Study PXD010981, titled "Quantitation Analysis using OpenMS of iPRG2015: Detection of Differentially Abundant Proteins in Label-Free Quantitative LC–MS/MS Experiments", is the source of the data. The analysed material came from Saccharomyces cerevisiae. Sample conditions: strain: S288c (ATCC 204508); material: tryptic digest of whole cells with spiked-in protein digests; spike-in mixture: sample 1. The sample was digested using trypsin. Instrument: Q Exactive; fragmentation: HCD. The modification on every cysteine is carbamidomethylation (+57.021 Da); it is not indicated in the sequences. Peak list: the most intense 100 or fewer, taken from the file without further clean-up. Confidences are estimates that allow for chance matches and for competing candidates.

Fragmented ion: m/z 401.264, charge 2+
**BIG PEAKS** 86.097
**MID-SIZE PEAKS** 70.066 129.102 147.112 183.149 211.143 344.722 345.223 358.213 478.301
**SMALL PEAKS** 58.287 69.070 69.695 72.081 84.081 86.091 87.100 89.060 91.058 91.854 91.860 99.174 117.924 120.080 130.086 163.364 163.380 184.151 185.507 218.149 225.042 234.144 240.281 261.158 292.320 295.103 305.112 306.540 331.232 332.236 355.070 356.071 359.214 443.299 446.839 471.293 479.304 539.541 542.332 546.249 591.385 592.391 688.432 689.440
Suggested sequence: IPLFIAK [very strong, 99%]
PTMs: none | Theoretical neutral mass: 800.5160 Da | Share of listed intensity explained: 85% | Backbone bonds with an ion: 6 of 6 | From protein: Serine/threonine-protein phosphatase 2A 56 kDa regulatory subunit delta isoform (RTS1, P38903) | Position in protein: 289-295 | Order not shown by the fragments: none
Ion assignments: 70.066 = immonium P, 84.081 = immonium K-NH3, 86.097 = immonium L/I, 87.100 = immonium L/I+i, 120.080 = immonium F, 129.102 = y1-H2O, 130.086 = y1-NH3, 147.112 = y1, 183.149 = a2, 184.151 = a2+i, 211.143 = b2, 218.149 = y2, 261.158 = int. LF, 331.232 = y3, 344.722 = y6²⁺, 345.223 = y6²⁺+i, 358.213 = int. PLF, 359.214 = int. PLF+i, 443.299 = a4, 471.293 = b4, 478.301 = y4, 479.304 = y4+i, 542.332 = int. PLFIA, 591.385 = y5, 592.391 = y5+i, 688.432 = y6, 689.440 = y6+i